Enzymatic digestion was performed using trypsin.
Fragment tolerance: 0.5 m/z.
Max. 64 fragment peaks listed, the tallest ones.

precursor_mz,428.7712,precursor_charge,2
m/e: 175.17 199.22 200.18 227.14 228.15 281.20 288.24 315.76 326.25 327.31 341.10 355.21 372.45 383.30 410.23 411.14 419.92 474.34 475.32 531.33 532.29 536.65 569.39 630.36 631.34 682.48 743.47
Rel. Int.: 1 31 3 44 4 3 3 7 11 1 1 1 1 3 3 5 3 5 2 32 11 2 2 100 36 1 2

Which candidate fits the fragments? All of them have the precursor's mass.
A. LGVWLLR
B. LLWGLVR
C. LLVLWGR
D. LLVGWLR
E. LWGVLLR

Choice D (LLVGWLR).

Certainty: 99%
Peak annotations: [(630.36, "y5"), (227.14, "b2"), (631.34, "y5 13C"), (531.33, "y4"), (199.22, "a2"), (326.25, "b3"), (532.29, "y4 13C"), (315.76, "y5^2+"), (474.34, "y3"), (383.30, "b4"), (419.92, "precursor-H2O^2+"), (288.24, "y2"), (743.47, "y6"), (475.32, "y3 13C"), (569.39, "b5"), (175.17, "y1"), (682.48, "b6")]